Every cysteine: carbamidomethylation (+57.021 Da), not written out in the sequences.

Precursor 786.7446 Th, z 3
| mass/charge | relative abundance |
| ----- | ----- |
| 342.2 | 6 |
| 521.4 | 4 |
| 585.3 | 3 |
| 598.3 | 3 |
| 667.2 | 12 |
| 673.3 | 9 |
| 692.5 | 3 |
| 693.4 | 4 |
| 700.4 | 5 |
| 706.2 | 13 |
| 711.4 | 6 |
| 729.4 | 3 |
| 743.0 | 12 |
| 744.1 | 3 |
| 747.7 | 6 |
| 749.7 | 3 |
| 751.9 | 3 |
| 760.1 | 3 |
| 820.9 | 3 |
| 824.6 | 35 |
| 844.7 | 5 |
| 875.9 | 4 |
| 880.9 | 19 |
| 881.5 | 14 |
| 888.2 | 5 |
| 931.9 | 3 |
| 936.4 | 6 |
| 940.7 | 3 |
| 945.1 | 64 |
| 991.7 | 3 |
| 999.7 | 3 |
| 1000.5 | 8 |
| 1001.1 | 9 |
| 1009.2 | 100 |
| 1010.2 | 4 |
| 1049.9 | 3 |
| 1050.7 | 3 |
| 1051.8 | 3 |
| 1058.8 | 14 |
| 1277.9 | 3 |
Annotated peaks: 585.3 y9²⁺; 692.5 y11²⁺; 743.0 y12²⁺; 824.6 y13²⁺; 880.9 y14²⁺; 945.1 y15²⁺; 1009.2 y16²⁺; 673.3 y16³⁺; 1058.8 y17²⁺; 706.2 y17³⁺; 342.2 b3; 598.3 b5; 711.4 b6; 693.4 b6-H2O; 667.2 y16-H2O³⁺ or b11-NH3²⁺
Candidate peptides:
- (fo)-TLVQQLYTTLCIEQHQLNK [fair]
- T(fo)LVQQLYTTLCIEQHQLNK [speculative]
Positional isomers that this scan does not fully resolve.

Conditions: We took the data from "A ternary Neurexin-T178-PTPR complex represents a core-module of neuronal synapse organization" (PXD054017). The study's record names Mus musculus and Rattus norvegicus. The sample: material: brain membrane fraction; treatment: affinity purification with anti-NRX1-3; method: Orbitrap Elite, CID top10. For digestion, trypsin was used. MS/MS fragmentation: CID. Fragment m/z values are accurate only to about 0.5.